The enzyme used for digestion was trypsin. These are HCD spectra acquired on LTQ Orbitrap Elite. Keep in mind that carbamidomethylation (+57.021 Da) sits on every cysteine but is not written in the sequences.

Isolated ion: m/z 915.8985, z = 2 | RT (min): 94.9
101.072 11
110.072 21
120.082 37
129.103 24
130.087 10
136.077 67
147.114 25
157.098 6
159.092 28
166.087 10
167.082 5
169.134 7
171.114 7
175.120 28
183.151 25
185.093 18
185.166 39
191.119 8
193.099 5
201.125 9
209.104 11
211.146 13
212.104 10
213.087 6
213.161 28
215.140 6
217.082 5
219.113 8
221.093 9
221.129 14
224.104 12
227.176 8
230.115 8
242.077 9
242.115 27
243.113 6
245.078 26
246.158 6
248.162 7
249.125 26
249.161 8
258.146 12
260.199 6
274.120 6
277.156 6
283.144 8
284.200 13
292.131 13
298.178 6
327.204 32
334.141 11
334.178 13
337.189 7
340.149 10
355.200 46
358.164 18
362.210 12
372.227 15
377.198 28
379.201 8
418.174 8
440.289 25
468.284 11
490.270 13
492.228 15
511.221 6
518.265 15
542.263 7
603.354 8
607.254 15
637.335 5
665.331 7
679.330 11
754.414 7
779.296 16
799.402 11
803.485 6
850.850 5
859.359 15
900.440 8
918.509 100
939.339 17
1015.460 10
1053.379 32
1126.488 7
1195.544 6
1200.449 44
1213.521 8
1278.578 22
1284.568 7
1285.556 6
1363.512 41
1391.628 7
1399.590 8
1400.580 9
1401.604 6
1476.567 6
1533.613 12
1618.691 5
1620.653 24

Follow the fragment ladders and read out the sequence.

The uncharged mass of the precursor at m/z 915.8985 (2+) is 1829.782 Da.

Series: y; read from: C-terminus; start: water plus a proton (19.018):
y1 175.120: +156.102 = R
y2 246.158: +71.038 = A
y3 377.198: +131.040 = M
y4 492.228: +115.030 = D
y5 607.254: +115.026 = D
y7 779.296: +172.042 = a gap that fits D + G (order open)
y8 939.339: +160.043 = C(+57.02)
y9 1053.379: +114.040 = N
y10 1200.449: +147.070 = F
y11 1363.512: +163.063 = Y
y13 1533.613: +170.101 = a gap that fits A + V, or G + L/I (order open)
y14 1620.653: +87.040 = S
Final y -> MH+: 210.14 = a gap that fits L/I + P (order open)

The b ions, taken from the N-terminus, build up from a proton (1.007):
b2 211.146: +210.139 = a gap that fits L/I + P (order open)
b3 298.178: +87.032 = S
b4 355.200: +57.022 = G
b5 468.284: +113.084 = L/I

Together the steps give (210.139 Da)SGLYFNC(172.042 Da)DDMAR, with each open stretch written as its mass. Read L as L or I.

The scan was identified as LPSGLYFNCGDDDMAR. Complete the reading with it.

The gap of 210.139 is LP, calculated 210.137.
The gap of 172.042 is GD, calculated 172.048.
Peptide mass: 1829.771 Da (calculated).

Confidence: very strong, 99%
Peak identities: 136.077 [immonium Y], 355.200 [b4], 1200.449 [y10], 1363.512 [y11], 120.082 [immonium F], 1053.379 [y9], 327.204 [a4], 175.120 [y1], 377.198 [y3], 242.115 [internal PSG], 183.151 [a2], 440.289 [a5], 1620.653 [y14], 939.339 [y8], 779.296 [y7], 492.228 [y4], 518.265 [internal PSGLY], 607.254 [y5], 859.359 [y15^2+], 334.178 [internal GLY], 211.146 [b2], 224.104 [internal PSG-18], 258.146 [internal SGL], 1533.613 [y13], 468.284 [b5], 337.189 [b4-18], 665.331 [internal PSGLYF], 298.178 [b3], 246.158 [y2], 850.850 [y15-17^2+]